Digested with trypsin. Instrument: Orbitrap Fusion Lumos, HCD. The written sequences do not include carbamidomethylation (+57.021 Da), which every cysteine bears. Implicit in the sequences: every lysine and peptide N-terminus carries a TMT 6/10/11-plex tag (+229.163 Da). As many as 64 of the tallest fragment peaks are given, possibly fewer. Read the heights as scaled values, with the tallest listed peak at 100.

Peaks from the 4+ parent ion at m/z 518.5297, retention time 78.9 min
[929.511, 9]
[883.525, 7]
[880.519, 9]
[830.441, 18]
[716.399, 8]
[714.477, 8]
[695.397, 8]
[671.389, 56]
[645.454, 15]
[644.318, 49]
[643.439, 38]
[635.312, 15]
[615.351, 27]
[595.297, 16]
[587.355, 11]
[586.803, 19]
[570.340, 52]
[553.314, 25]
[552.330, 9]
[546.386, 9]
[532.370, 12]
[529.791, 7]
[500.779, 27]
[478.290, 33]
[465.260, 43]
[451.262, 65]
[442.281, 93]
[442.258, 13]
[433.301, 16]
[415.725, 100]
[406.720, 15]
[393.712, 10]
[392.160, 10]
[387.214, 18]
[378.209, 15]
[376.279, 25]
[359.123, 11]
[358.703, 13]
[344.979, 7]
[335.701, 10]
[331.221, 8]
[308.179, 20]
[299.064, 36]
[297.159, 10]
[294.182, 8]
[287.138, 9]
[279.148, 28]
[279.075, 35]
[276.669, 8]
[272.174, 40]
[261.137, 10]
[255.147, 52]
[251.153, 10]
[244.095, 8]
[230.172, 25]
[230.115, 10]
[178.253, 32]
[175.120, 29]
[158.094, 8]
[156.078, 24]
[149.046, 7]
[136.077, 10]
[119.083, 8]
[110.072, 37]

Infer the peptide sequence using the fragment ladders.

The precursor at m/z 518.5297 with charge 4+ has a neutral mass of 2070.090 Da.

y series, C-terminal residue first, counted from water plus a proton (19.018):
y1 175.120: +156.102 = R
y2 272.174: +97.054 = P
y4 442.281: +170.107 = a gap consistent with A + V, or G + L/I
y5 570.340: +128.059 = Q
y6 671.389: +101.049 = T
Remainder from the last y ion to MH+: 1399.71 = an open gap

The b ions, taken from the N-terminus, build up from a proton (1.007):
b1 331.221: +330.214 = T with the terminal +229.16
b2 478.290: +147.069 = F
b3 615.351: +137.061 = H
b4 716.399: +101.048 = T
b ion 830.441: +114.042 = a mass that would fit N, or G + G
b ion 929.511: +99.070 = V

The complement of y 671.389 lies 471.20 from b 929.511: an open gap

Partial sequence: TFHT{114.042}V{471.20}TQ{170.107}PR.

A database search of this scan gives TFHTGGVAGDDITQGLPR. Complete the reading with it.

The gap of 114.042 is GG, calculated 114.043.
The gap of 471.20 is AGDDI, calculated 471.197.
The gap of 170.107 is GL, calculated 170.106.
Whole peptide: calculated 2070.070 Da, measured 2070.090.

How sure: secure, 99%
Marked peaks: b6²⁺ at 415.725; y4 at 442.281; y6 at 671.389; y2-NH3 at 255.147; y5 at 570.340; b11²⁺ at 644.318; b7²⁺ at 465.260; y2 at 272.174; imm. H at 110.072; b2 at 478.290; y1 at 175.120; b3 at 615.351; b8²⁺ at 500.779; y5-NH3 at 553.314; intact tag at 230.172; b3²⁺ at 308.179; b10²⁺ at 586.803; b5²⁺ at 387.214; b6 at 830.441; b11-H2O²⁺ at 635.312; b5-H2O²⁺ at 378.209; b6-H2O²⁺ at 406.720; b4²⁺ at 358.703; a3 at 587.355; int(AGDD) at 359.123; int(TQ) at 230.115; b7 at 929.511; int(TQG) at 287.138; b1 at 331.221; int(AGD) at 244.095; b4 at 716.399; y1-NH3 at 158.094